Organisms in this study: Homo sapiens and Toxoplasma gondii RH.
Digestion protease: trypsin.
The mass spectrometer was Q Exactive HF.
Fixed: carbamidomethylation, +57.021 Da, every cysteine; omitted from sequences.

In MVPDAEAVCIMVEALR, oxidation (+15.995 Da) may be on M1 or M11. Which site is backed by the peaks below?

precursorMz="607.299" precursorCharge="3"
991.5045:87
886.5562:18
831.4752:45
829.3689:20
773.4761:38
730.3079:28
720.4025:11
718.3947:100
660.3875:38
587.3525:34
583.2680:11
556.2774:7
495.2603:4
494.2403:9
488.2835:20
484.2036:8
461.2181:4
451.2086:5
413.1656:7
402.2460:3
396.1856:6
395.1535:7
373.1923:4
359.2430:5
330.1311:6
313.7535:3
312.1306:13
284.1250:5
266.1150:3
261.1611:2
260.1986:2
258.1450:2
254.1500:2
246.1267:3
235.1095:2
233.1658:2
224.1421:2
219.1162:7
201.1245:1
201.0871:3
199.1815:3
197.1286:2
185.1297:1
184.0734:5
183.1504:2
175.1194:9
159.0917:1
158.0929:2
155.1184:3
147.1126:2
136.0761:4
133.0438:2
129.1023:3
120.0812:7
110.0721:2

The site is M1: M(ox)VPDAEAVCIMVEALR. The modification must be on M1, not on M11, to fit y6 at 718.3947, y7 at 831.4752 and y8 at 991.5045.

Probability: 99%
Explained peaks: 133.04 (imm(C(cam))), 158.09 (y1-NH3), 175.12 (y1), 185.13 (internal-AL), 197.13 (internal-VP), 201.09 (internal-AE), 219.12 (a2), 284.13 (internal-PDA), 359.24 (y3), 373.19 (internal-VCI), 413.17 (internal-PDAE), 484.20 (internal-PDAEA), 488.28 (y4), 587.35 (y5), 718.39 (y6), 730.31 (b7), 829.37 (b8), 831.48 (y7), 991.50 (y8)